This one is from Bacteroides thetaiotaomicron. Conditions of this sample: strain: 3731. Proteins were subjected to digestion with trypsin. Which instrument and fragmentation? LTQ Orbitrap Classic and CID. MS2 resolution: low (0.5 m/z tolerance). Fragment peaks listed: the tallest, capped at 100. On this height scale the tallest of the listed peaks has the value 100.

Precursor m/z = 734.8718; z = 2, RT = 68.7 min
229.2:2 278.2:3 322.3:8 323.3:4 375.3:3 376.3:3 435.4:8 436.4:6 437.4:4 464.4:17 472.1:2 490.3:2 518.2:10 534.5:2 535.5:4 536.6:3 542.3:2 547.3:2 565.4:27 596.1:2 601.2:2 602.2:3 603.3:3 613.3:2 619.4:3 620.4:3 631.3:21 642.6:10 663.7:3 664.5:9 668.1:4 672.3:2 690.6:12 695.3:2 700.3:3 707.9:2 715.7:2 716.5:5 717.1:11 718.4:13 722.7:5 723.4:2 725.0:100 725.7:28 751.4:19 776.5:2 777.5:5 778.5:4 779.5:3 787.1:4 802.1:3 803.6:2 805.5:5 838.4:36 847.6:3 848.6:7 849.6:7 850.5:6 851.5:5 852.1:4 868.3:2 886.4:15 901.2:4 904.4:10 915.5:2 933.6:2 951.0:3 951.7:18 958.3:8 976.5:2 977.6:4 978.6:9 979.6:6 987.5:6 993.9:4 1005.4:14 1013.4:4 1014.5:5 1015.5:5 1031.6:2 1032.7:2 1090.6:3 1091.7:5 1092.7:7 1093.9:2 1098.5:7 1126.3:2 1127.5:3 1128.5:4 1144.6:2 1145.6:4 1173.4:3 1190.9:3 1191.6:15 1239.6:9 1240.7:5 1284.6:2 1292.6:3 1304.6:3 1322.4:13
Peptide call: ALDAFISSVTN[Deamidated]AMK, strong, 95%
Modifications: deamidation on N11 | Matched intensity: 45% | Bonds covered: 10 of 13 | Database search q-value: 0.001 | Protein: DNA-binding protein HU-beta (hupB, A0A0P0EZV0) | Position in protein: 24-37 | Species: Bacteroides thetaiotaomicron | Observed mass: 1467.729 Da | Residues the ladder does not order: A1-L2, D3-A4, N11-A12
Identified fragments: 838.4 -> y8, 725.7 -> precursor-18^2, 565.4 -> y5, 631.3 -> b6, 751.4 -> y7, 951.7 -> y9, 464.4 -> y4, 886.4 -> b9-18, 1191.6 -> b12, 1005.4 -> b10, 718.4 -> b7, 1322.4 -> b13, 904.4 -> b9, 518.2 -> b5, 642.6 -> y12^2, 664.5 -> y6, 1098.5 -> y10, 987.5 -> b10-18, 805.5 -> b8, 278.2 -> y2, 1304.6 -> b13-18, 700.3 -> b7-18, 547.3 -> y5-18, 613.3 -> b6-18, 490.3 -> a5, 933.6 -> y9-18, 1284.6 -> y12